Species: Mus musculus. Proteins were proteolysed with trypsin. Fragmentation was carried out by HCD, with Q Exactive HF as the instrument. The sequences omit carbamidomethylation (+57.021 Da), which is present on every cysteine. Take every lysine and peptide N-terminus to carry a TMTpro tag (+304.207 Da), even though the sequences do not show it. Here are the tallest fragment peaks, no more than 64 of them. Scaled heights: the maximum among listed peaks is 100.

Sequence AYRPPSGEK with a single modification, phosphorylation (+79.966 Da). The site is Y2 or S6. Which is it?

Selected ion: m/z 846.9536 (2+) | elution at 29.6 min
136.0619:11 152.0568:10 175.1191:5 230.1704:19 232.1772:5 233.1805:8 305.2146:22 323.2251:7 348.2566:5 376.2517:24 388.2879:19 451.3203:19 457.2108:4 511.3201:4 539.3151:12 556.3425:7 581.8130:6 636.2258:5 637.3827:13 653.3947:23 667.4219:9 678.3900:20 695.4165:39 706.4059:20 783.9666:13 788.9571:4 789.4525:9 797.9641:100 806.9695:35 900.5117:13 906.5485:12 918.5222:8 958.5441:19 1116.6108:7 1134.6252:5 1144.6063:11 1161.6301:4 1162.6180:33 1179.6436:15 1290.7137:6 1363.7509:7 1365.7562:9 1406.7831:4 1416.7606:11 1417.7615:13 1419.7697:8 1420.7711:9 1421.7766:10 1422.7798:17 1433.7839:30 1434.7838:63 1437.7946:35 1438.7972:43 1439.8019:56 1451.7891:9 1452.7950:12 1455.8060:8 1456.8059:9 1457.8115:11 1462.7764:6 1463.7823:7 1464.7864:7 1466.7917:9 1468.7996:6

The modification is assigned to S6: AYRPPS[Phospho]GEK. The assignment to S6 agrees with b2 at 539.3151 and b3 at 695.4165, while the assignment to Y2 does not.

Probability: 99%
Identified fragments:
451.3203  y1
637.3827  y3
376.2517  b1
539.3151  b2
695.4165  b3
706.4059  y4-H3PO4
900.5117  y6-H3PO4
678.3900  b3-NH3
958.5441  b6-H3PO4
1144.6063  b8-H3PO4
348.2566  a1
511.3201  a2
667.4219  a3
797.9641  prec-H3PO4^2
305.2146  tag ion